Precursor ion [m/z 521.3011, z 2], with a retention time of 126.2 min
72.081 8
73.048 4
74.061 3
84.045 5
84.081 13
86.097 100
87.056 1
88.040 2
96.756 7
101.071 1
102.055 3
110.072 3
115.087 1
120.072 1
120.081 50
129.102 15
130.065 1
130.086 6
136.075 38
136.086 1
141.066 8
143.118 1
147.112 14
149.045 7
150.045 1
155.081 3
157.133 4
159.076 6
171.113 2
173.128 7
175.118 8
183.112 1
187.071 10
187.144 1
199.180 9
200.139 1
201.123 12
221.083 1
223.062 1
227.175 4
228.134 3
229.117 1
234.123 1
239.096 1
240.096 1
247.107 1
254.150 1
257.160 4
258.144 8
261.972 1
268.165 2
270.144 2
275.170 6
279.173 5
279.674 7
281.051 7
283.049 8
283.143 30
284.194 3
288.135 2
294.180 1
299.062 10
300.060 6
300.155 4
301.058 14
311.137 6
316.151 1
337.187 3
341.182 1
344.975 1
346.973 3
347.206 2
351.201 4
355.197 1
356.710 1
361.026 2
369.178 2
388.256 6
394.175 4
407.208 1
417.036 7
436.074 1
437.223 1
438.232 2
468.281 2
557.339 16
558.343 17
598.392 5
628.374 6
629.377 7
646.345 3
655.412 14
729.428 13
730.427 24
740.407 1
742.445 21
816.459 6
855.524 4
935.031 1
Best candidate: ADLSGPLIQK
Confidence in the match: 99%
Modifications: none
Elemental formula: C46H80N12O15
Monoisotopic mass: 1040.5866 Da
Precursor mass error: +1.0 ppm
Intensity explained: 37%
Backbone bonds with an ion: 7 of 9
Neutral mass: 1040.588 Da
Order not shown by the fragments: A1-D2, P6-L7
Fragment ions:
mz,ion
147.112,y1
275.170,y2
388.256,y3
598.392,y5
655.412,y6
742.445,y7
855.524,y8
187.071,b2
300.155,b3
129.102,y1-H2O
130.086,y1-NH3
257.160,y2-H2O
258.144,y2-NH3
369.178,b4-H2O
159.076,a2
268.165,int GPL
316.151,int DLS
355.197,int LSGP
84.045,imm Q-NH3
84.081,imm K-NH3
86.097,imm L/I
88.040,imm D
101.071,imm Q

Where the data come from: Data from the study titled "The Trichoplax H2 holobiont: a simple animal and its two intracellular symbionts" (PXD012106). The origin of the sample is Trichoplax sp. H2. Conditions of this sample: material: whole animals. The proteins were cleaved with trypsin. Which instrument and fragmentation? Q Exactive and HCD.